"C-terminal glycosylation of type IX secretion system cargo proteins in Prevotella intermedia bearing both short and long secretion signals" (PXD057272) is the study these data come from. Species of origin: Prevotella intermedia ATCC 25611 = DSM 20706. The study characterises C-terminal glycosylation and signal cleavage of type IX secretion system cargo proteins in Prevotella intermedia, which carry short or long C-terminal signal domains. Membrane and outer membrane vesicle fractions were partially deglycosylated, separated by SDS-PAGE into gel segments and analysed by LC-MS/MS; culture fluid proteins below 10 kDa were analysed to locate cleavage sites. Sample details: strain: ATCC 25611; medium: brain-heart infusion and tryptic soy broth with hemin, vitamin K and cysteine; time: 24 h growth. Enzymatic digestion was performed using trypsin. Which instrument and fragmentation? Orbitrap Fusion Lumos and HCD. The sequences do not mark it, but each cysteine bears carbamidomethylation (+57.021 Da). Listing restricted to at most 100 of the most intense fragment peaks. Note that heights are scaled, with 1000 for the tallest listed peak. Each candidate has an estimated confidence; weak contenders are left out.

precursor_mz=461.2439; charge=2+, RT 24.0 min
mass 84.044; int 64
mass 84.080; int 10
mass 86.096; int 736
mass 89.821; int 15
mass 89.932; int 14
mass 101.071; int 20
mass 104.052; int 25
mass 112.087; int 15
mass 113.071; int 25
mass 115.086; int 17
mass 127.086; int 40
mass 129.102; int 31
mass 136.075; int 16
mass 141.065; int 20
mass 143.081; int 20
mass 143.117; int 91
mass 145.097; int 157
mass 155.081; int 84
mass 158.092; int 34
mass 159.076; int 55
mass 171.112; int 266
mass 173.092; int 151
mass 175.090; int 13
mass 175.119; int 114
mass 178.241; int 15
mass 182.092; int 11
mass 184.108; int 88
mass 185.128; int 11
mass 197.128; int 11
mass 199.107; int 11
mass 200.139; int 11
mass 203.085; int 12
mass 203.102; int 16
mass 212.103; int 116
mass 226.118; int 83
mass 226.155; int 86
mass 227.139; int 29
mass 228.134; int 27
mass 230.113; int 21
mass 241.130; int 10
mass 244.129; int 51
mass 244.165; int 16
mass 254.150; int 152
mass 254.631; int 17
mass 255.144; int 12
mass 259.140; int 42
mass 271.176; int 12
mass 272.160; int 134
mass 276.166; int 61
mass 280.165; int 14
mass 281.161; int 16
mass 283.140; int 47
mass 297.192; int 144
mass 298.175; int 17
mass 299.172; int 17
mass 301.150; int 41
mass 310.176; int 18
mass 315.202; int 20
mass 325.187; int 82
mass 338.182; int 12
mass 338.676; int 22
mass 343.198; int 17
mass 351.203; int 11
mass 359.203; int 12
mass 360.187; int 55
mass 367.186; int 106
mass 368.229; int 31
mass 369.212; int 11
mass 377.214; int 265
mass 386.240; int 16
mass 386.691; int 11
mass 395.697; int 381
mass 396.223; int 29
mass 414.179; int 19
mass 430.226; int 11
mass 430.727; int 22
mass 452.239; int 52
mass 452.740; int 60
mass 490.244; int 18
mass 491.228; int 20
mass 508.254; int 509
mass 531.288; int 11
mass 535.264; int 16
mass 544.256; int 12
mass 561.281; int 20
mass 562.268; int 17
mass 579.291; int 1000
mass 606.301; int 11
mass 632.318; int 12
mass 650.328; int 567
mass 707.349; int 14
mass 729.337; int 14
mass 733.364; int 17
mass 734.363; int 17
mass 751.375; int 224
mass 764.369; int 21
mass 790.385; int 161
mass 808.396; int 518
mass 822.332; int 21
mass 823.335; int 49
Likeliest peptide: LGTAAMTTR 0.99
Elemental formula: C37H68N12O13S | Error: -1.8 ppm | Intensity explained: 84% | Bond coverage: 8 of 8 | Protein's organism: Prevotella intermedia | Precursor neutral mass: 920.473 Da
Annotation:
579.291,y5
86.096,imm(L/I)
650.328,y6
808.396,y8
508.254,y4
395.697,y8-H2O^2
171.112,b2
377.214,y3
751.375,y7
790.385,y8-H2O
145.097,int(TA-CO)
254.150,b3-H2O
173.092,int(TA)
272.160,b3
212.103,int(GTA-H2O)
175.119,y1
367.186,y7-H2O^2
143.117,a2
155.081,int(TA-H2O)
226.118,int(TAA-H2O)
325.187,b4-H2O
276.166,y2
360.187,y3-NH3
159.076,int(GT)
452.239,precursor-H2O^2
244.129,int(TAA)
259.140,y2-NH3
301.150,int(GTAA)
158.092,y1-NH3
396.223,b5-H2O
104.052,imm(M)
230.113,int(GTA)
315.202,a4
491.228,y4-NH3
561.281,y5-H2O
141.065,int(GT-H2O)
143.081,int(AA)
490.244,y4-H2O
115.086,int(AA-CO)
254.631,y4^2
343.198,b4
562.268,y5-NH3
733.364,y7-H2O
203.102,int(TT)
244.165,a3
112.087,imm(R-NH3)
175.090,int(AM-CO)
203.085,int(AM)
632.318,y6-H2O
359.203,y3-H2O